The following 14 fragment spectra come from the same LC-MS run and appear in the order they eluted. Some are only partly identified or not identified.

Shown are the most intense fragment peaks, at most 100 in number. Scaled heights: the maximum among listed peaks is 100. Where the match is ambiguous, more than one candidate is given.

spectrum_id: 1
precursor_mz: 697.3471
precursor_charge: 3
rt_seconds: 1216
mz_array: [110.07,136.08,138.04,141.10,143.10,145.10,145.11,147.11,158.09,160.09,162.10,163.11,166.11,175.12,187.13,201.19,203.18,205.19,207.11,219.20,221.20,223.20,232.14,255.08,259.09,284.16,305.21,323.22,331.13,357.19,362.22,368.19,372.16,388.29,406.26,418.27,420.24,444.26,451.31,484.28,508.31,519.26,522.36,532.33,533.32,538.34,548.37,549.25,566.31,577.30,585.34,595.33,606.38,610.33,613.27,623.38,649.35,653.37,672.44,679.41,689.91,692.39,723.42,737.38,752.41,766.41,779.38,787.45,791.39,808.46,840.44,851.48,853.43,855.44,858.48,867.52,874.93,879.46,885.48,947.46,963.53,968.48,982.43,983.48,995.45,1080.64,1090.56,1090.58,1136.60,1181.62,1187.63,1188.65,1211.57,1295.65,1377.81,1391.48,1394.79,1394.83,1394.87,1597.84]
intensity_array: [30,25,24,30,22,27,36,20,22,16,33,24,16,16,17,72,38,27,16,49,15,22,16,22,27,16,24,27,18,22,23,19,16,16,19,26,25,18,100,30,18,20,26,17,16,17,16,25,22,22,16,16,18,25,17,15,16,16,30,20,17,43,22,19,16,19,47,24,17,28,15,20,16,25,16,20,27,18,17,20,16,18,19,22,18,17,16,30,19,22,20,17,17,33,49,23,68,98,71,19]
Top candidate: not identified

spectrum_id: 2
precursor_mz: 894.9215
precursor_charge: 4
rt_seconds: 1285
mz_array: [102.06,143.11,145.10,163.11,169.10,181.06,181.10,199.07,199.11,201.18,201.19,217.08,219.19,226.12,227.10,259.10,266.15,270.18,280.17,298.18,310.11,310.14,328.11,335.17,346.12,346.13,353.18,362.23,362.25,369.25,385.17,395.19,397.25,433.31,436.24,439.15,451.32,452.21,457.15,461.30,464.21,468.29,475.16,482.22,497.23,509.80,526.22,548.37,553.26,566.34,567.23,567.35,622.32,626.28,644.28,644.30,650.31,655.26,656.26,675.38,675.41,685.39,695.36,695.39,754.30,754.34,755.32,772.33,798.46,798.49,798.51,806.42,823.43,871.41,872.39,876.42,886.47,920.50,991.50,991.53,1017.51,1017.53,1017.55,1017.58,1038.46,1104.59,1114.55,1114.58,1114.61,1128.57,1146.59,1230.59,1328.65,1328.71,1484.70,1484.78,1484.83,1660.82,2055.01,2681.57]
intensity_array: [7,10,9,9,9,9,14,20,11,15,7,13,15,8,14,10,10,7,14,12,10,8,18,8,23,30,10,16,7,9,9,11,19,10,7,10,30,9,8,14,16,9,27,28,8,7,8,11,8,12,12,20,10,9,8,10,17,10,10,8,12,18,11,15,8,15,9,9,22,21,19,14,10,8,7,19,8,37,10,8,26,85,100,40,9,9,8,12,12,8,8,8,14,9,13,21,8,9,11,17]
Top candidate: (ac)-SSEEPTVVVAPPASEPAPEPTTNTEPPQEDK(itraq8)
Confidence: fairly confident
Mods: acetylation on the N-terminus and an iTRAQ 8-plex tag on K31
Share of listed intensity explained: 42%
Backbone bonds with an ion: 14 of 30
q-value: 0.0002
Organism: Arachis hypogaea
Ion assignments:
y1 451.32
y2 566.34
y3 695.39
y4 823.43
y5 920.50
y6 1017.55
y7 1146.59
y12 1660.82
y16 2055.01
b2 217.08
b3 346.13
b4 475.16
b7 772.33
b8 871.41
y1-H2O 433.31
y4-NH3 806.42
y7-H2O 1128.57
y8-NH3 1230.59
b2-H2O 199.07
b3-H2O 328.11
b4-H2O 457.15
b6-H2O 655.26
a1 102.06
internal APP 266.15
internal VVA 270.18
internal PTV-H2O 280.17
internal PTV 298.18
internal PPAS 353.18
internal VVVA 369.25
internal PASE 385.17
internal EPAP 395.19
internal PTVV 397.25
internal EPPQ 452.21
internal PPASE 482.22
internal PASEPA 553.26
internal PPQED 567.23
internal PTVVVA 567.35
internal PTTNTE 644.30

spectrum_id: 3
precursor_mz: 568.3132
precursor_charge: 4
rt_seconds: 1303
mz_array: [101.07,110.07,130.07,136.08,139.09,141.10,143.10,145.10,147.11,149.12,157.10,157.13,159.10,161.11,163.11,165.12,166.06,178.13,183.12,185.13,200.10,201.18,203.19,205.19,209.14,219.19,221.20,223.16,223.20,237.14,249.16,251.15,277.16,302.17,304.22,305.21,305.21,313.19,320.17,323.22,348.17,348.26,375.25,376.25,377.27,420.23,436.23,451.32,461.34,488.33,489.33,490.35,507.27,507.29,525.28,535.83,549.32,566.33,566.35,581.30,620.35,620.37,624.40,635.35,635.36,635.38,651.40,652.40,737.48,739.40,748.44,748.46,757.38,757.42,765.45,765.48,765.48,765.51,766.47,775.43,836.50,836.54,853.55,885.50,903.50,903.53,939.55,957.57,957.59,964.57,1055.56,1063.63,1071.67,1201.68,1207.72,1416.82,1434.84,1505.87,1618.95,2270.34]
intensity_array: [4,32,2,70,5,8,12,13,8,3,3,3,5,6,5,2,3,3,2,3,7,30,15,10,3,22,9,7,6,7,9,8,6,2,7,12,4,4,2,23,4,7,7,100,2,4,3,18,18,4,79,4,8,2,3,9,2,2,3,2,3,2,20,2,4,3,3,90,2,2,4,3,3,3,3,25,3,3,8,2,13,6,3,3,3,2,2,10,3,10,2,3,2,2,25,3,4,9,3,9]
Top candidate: (itraq8)-ALYHALPMTYVSAPK(itraq8)
Confidence: tentative
Ion assignments:
y1 451.32
b1 376.25
b2 489.33
b3 652.40
b7++ 535.83
b8 1201.68
a1 348.26
a2 461.34
a3 624.40
internal AL-CO 157.13
internal AL 185.13
internal LY-CO 249.16
internal LY 277.16
imm(H) 110.07
imm(Y) 136.08
tag ion 305.21

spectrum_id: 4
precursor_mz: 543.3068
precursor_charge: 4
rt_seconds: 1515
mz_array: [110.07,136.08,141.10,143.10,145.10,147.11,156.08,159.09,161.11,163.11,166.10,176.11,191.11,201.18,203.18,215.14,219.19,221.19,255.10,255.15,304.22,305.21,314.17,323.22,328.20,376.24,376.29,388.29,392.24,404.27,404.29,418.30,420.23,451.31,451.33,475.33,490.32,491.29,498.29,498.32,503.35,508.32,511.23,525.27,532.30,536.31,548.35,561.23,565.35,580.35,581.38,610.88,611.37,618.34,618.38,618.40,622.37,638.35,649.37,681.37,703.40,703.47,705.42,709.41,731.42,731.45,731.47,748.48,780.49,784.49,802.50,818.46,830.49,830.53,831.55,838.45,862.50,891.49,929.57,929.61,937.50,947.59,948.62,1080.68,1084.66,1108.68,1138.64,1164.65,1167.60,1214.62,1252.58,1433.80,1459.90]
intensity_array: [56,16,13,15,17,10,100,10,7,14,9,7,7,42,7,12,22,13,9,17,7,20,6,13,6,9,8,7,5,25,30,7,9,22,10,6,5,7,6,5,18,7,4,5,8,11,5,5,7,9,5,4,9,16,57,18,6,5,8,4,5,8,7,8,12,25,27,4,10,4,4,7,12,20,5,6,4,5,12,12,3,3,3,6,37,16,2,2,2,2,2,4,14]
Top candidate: (itraq8)-SGSLLEEQSLLSGNK(itraq8)
Confidence: fairly confident
Mods: an iTRAQ 8-plex tag on the N-terminus and an iTRAQ 8-plex tag on K15
Share of listed intensity explained: 7%
Backbone bonds with an ion: 7 of 14
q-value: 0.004
Ion assignments:
y1 451.31
y2 565.35
y3 622.37
y4 709.41
b1 392.24
b4 649.37
b6 891.49
tag ion 305.21

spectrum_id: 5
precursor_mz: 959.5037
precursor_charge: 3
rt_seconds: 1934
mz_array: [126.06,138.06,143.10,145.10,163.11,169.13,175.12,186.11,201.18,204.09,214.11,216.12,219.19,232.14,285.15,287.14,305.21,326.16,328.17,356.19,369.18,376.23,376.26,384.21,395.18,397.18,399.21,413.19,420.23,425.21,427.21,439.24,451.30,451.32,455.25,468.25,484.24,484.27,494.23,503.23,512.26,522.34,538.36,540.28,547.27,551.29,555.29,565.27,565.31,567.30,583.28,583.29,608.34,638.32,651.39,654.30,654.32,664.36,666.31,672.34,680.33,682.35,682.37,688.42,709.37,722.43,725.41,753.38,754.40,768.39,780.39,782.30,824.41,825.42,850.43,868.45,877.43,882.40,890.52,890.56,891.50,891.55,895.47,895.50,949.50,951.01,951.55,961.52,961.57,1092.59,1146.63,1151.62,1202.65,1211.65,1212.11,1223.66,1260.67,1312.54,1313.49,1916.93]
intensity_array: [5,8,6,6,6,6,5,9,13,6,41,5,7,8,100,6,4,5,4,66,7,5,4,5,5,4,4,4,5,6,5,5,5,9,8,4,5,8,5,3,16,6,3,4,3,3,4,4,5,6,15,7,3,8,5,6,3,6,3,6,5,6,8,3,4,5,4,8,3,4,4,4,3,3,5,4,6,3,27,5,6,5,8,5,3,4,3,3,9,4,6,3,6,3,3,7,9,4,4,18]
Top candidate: unassigned

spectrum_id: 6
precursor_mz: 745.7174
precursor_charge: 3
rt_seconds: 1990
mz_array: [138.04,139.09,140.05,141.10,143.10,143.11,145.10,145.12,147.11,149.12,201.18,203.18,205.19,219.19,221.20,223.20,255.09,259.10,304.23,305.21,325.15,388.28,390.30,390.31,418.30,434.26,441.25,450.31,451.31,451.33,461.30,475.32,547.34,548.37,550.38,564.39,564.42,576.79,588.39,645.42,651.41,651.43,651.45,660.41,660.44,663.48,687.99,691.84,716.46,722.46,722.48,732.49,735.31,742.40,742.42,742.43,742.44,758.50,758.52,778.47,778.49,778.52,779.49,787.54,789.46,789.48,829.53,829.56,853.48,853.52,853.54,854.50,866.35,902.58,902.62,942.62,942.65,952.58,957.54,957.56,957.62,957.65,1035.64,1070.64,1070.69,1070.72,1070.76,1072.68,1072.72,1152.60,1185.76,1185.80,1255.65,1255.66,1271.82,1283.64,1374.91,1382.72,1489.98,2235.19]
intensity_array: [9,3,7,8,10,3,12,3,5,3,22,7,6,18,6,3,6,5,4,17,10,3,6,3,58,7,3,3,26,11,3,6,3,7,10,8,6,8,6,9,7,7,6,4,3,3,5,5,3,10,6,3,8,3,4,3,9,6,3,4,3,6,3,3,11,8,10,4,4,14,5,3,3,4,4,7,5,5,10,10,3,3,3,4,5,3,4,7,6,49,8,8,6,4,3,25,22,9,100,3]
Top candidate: no peptide assigned

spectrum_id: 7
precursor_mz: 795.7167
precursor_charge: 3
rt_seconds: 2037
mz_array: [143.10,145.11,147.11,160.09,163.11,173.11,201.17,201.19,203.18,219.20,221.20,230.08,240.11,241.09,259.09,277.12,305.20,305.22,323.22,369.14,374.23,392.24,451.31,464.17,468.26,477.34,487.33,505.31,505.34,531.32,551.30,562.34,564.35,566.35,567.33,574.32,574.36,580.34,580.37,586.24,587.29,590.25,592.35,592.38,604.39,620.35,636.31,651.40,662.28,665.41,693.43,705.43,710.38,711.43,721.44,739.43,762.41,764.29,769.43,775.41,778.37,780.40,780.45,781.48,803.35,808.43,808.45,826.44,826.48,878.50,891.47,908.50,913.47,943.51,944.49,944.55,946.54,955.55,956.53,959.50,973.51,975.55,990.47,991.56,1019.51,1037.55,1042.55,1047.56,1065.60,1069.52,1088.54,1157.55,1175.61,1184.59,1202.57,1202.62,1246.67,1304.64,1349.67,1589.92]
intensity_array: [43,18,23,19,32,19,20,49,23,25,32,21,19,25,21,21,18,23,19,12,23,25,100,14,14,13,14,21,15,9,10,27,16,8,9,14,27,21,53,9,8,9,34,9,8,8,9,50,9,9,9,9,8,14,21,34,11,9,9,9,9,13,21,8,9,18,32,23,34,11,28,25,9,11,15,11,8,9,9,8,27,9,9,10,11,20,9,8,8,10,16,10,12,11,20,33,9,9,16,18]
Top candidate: unidentified

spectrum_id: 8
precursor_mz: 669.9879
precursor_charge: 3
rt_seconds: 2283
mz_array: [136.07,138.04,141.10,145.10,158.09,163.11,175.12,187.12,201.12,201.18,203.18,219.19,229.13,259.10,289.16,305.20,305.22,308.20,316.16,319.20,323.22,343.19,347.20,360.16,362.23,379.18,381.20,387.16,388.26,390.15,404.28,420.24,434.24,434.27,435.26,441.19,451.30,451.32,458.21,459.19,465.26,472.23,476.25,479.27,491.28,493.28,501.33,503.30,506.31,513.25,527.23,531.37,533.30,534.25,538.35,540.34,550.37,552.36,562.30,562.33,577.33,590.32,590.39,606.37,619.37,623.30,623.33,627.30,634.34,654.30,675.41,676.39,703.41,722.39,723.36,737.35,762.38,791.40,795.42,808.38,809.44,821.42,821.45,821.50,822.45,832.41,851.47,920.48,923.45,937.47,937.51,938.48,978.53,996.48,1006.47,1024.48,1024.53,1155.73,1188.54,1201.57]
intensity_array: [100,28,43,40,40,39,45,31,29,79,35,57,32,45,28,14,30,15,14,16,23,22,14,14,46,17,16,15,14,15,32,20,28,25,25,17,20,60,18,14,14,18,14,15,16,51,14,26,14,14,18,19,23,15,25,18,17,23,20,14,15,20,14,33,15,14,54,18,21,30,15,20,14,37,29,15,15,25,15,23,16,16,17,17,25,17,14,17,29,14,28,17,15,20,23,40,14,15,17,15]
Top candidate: (itraq8)-GMISDDTYVVFETAR
Confidence: confident
Mods: an iTRAQ 8-plex tag on the N-terminus
Share of listed intensity explained: 24%
Backbone bonds with an ion: 11 of 14
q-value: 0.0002
Ion assignments:
y1 175.12
y3 347.20
y4 476.25
y5 623.30
y6 722.39
y7 821.45
b1 362.23
b2 493.28
b3 606.37
b6 923.45
b7 1024.48
y1-NH3 158.09
y2-NH3 229.13
b7-H2O 1006.47
a2 465.26
imm(Y) 136.07
tag ion 305.22

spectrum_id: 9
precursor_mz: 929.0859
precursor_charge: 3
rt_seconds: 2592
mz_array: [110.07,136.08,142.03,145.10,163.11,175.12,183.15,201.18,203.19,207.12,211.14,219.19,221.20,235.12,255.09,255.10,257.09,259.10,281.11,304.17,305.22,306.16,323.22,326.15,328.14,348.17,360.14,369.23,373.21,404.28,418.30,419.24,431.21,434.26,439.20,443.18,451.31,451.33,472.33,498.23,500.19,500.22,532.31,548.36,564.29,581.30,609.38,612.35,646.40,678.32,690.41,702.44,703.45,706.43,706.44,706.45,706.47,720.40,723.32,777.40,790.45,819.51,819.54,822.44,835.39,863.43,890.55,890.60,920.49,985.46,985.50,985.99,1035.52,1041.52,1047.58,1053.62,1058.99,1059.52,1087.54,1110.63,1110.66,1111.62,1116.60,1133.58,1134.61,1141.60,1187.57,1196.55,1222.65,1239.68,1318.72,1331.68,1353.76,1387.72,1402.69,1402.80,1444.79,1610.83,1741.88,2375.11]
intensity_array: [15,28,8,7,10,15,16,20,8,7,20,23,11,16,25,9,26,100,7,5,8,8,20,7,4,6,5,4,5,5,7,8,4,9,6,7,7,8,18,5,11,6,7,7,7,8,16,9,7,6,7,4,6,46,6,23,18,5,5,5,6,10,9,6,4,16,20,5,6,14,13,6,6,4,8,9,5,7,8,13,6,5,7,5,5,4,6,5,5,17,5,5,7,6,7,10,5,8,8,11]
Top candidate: (itraq8)-EEK(itraq8)VEEEEDEDFGMSLFD
Confidence: fairly confident
Mods: an iTRAQ 8-plex tag on the N-terminus and an iTRAQ 8-plex tag on K3
Share of listed intensity explained: 9%
Backbone bonds with an ion: 9 of 17
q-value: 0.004
Ion assignments:
y2 281.11
b1 434.26
b5++ 612.35
b8 1610.83
b9++ 863.43
b11++ 985.46
b12++ 1058.99
b13++ 1087.54
b15++ 1196.55
b15-NH3 2375.11
b15-H2O++ 1187.57

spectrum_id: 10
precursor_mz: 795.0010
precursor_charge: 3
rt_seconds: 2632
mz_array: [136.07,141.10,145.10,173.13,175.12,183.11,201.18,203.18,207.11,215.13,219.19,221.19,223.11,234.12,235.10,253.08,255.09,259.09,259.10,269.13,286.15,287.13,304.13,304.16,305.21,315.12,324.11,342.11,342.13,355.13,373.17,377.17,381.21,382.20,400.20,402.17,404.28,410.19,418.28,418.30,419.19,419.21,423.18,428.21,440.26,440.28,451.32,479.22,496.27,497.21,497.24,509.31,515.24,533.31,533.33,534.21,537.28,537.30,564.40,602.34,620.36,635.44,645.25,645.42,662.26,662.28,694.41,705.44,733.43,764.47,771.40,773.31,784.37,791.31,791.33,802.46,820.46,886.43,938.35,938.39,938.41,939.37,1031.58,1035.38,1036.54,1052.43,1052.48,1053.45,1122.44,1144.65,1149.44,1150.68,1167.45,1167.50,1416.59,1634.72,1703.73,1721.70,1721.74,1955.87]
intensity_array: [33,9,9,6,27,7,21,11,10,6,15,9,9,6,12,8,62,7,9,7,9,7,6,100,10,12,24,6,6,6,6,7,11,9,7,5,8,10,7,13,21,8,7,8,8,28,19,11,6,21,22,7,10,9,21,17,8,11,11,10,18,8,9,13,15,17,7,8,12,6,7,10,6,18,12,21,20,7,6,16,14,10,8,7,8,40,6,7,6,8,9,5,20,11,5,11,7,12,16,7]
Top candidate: no peptide assigned

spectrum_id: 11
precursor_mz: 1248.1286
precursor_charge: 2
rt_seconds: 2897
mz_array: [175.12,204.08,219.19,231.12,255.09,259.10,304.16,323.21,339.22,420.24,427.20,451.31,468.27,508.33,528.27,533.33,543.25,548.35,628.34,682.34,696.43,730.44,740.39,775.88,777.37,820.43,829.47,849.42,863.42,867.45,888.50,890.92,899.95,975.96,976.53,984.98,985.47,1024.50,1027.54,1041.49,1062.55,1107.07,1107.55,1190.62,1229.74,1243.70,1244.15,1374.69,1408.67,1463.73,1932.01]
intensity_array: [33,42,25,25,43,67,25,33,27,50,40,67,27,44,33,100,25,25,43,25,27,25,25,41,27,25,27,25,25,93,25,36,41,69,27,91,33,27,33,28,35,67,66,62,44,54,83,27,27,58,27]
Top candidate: no confident match

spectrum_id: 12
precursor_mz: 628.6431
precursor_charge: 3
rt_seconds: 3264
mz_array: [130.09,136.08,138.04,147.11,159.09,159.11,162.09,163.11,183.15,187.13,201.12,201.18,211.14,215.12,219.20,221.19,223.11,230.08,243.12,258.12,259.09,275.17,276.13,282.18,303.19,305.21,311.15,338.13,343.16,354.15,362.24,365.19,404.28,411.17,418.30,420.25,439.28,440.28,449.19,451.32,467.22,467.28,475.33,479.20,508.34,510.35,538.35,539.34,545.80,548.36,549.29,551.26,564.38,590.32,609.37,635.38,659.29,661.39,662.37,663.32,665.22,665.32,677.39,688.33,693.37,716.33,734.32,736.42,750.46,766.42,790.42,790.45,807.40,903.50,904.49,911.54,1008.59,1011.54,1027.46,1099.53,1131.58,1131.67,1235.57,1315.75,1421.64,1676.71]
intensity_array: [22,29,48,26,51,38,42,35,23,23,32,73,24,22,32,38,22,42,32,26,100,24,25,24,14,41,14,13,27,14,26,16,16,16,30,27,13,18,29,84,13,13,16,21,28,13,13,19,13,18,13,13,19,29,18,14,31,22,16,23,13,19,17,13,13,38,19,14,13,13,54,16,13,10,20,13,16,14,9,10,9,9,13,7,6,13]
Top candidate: no confident match

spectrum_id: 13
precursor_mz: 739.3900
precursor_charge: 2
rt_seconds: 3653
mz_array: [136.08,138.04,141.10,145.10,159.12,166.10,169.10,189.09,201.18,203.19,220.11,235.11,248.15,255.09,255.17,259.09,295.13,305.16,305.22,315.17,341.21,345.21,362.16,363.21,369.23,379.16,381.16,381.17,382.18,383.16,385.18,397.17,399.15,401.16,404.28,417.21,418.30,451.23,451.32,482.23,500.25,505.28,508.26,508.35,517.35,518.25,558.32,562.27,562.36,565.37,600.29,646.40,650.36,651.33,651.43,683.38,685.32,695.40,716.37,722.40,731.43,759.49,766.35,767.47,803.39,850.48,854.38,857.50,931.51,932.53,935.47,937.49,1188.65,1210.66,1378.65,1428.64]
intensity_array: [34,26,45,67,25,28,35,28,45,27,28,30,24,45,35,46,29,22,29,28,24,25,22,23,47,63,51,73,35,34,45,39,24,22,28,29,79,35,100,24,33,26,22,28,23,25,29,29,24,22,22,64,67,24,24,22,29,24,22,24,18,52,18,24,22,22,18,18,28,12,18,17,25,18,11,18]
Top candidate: unknown

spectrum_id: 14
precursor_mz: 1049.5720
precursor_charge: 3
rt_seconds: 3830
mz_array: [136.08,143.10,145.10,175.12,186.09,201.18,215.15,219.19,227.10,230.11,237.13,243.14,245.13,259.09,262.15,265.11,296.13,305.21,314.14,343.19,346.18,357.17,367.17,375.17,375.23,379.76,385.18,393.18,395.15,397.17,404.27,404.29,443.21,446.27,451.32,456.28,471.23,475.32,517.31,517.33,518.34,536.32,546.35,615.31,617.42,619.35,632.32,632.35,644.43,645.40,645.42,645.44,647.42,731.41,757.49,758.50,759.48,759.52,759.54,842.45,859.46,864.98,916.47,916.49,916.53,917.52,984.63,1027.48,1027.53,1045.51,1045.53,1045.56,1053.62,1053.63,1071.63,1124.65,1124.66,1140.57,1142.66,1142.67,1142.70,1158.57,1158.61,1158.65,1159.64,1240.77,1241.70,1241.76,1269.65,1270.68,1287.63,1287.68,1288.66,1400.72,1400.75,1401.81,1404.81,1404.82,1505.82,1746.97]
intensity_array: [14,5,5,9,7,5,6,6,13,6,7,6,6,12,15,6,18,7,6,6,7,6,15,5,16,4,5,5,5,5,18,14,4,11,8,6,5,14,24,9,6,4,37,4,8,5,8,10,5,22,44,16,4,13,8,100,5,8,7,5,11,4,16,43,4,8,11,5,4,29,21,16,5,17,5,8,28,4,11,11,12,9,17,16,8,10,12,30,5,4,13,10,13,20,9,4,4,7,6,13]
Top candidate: (itraq8)-VAAVLPESAVYTQLLELEGQVDAALSR
Confidence: confident
Mods: an iTRAQ 8-plex tag on the N-terminus
Share of listed intensity explained: 61%
Backbone bonds with an ion: 24 of 26
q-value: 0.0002
Ion assignments:
y1 175.12
y2 262.15
y3 375.23
y4 446.27
y5 517.31
y6 632.35
y7 731.41
y8 859.46
y9 916.49
y10 1045.53
y11 1158.61
y12 1287.63
y13 1400.75
b1 404.27
b2 475.32
b3 546.35
b4 645.42
b5 758.50
b7 984.63
b8 1071.63
b9 1142.67
b10 1241.76
b11 1404.81
b12 1505.82
b14 1746.97
y2-NH3 245.13
y6-NH3 615.31
y8-NH3 842.45
y10-H2O 1027.53
y11-H2O 1140.57
y12-H2O 1269.65
b8-H2O 1053.63
b9-H2O 1124.66
a4 617.42
internal GQ 186.09
internal PE 227.10
internal TQ 230.11
internal YT-CO 237.13
internal LE 243.14
internal YT 265.11
internal PES-H2O 296.13
internal PES 314.14
internal TQL 343.19
internal VDAA 357.17
internal YTQ-H2O 375.17
internal YTQ 393.18
internal TQLL 456.28
imm(Y) 136.08
tag ion 305.21

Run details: This one is from Arachis hypogaea. The sample: run type: fraction series; material: shell; extract: high-pH reversed-phase peptide fraction; itraq channels: mixed treatment conditions. Digestion was done with trypsin. Data acquired on TripleTOF 5600.